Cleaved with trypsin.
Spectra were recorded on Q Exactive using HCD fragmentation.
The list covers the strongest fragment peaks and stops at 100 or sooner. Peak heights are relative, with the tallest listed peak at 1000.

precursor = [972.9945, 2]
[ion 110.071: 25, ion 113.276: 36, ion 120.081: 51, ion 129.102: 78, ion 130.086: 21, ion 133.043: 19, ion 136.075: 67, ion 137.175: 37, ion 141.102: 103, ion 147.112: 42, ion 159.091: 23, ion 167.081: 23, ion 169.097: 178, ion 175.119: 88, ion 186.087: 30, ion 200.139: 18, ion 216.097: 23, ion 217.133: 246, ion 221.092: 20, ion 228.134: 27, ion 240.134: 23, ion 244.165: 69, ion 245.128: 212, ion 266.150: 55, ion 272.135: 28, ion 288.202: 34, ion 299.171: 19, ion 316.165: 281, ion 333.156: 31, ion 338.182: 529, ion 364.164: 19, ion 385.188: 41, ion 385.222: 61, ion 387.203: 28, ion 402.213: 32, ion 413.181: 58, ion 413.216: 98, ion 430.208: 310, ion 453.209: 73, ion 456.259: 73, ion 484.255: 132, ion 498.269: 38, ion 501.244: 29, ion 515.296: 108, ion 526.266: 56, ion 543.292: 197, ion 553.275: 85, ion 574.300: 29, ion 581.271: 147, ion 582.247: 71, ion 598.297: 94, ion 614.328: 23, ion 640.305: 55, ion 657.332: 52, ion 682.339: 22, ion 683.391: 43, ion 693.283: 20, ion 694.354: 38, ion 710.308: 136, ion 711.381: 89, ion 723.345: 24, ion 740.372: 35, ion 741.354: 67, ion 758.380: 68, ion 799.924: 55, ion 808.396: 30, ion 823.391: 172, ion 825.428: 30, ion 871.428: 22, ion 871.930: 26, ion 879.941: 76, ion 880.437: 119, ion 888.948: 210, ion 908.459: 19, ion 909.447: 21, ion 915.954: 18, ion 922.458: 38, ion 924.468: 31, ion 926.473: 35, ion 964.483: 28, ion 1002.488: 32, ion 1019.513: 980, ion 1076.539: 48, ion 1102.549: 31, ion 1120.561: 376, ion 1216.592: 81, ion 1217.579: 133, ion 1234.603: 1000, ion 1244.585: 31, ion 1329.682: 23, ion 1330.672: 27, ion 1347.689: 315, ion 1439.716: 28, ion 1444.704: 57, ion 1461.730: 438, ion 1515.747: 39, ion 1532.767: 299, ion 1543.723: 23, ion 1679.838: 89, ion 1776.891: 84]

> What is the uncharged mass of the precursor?
Taking the proton mass 1.00728 off the m/z and then multiplying by 2 gives 1943.974 Da.

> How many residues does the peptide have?
Residues: 17.

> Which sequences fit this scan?
  PAPFANINTPVLQEDYR - 0.99

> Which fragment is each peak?
120.081 = imm F; 136.075 = imm Y; 141.102 = a2; 169.097 = b2; 175.119 = y1; 186.087 = AN internal; 200.139 = NI-CO internal; 216.097 = NT internal; 217.133 = PF-CO internal; 228.134 = NI internal; 245.128 = PF internal; 266.150 = b3; 299.171 = ANI internal; 316.165 = APF internal; 333.156 = FAN internal; 338.182 = y2; 385.222 = a4; 387.203 = APFA internal; 413.216 = b4; 430.208 = PFAN internal; 453.209 = y3; 456.259 = a5; 484.255 = b5; 543.292 = PFANI internal; 581.271 = b6-NH3; 582.247 = y4; 598.297 = b6; 657.332 = PFANIN internal; 682.339 = PVLQED internal; 683.391 = a7; 693.283 = y5-NH3; 694.354 = b7-NH3; 710.308 = y5; 711.381 = b7; 758.380 = y13-NH3^2; 808.396 = b8-NH3; 823.391 = y6; 825.428 = b8; 879.941 = y15-H2O^2; 880.437 = y15-NH3^2; 888.948 = y15^2; 908.459 = b9-H2O; 909.447 = b9-NH3; 915.954 = y16-NH3^2; 922.458 = y7; 924.468 = y16^2; 926.473 = b9; 964.483 = parent-NH3^2; 1002.488 = y8-NH3; 1019.513 = y8; 1102.549 = y9-H2O; 1120.561 = y9; 1216.592 = y10-H2O; 1217.579 = y10-NH3; 1234.603 = y10; 1329.682 = y11-H2O; 1330.672 = y11-NH3; 1347.689 = y11; 1444.704 = y12-NH3; 1461.730 = y12; 1515.747 = y13-NH3; 1532.767 = y13; 1679.838 = y14; 1776.891 = y15

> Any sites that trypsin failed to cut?
Zero missed sites.

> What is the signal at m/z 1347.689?
m/z 1347.689 is y11: the last 11 residues (INTPVLQEDYR), charge 1+.

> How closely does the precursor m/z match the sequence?
m/z calculated: 972.9943. Resulting error: +0.2 ppm.

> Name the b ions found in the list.
b2, b3, b4, b5, b6, b7, b8 and b9.